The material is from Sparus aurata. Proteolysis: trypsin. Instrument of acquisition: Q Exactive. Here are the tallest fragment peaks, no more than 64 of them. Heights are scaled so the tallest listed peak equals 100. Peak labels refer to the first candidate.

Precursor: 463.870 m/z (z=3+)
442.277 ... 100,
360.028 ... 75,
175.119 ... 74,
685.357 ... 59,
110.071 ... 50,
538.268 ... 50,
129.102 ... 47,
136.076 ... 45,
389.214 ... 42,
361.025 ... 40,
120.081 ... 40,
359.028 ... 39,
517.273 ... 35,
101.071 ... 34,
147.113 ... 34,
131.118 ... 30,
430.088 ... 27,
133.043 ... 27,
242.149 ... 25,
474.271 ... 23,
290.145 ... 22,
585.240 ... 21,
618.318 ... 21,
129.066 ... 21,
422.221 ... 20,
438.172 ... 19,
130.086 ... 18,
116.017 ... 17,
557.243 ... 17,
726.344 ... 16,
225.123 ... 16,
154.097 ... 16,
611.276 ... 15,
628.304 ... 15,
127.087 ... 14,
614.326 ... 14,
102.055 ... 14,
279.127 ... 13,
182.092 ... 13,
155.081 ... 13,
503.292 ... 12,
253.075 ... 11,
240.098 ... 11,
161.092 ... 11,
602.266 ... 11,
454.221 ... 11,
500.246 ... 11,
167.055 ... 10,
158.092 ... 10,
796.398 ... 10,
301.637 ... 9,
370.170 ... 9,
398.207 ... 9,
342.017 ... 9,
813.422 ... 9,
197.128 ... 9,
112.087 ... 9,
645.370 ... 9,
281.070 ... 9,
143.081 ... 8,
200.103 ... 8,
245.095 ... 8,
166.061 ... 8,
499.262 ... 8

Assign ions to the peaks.
| m/z | ion |
|---|---|
| 175.12 | y1 |
| 290.15 | y2 |
| 389.21 | y3 |
| 517.27 | y4 |
| 438.17 | b4 |
| 585.24 | b5 |
| 158.09 | y1-17 |
| 499.26 | y4-18 |
| 500.25 | y4-17 |
| 628.30 | y5-17 |
| 557.24 | a5 |
| 101.07 | imm Q |
| 110.07 | imm H |
| 112.09 | imm R-17 |
| 120.08 | imm F |
| 133.04 | imm C(cam) |

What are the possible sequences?
DQHGFC(+57.02)QQVDR
Est. probability: 0.99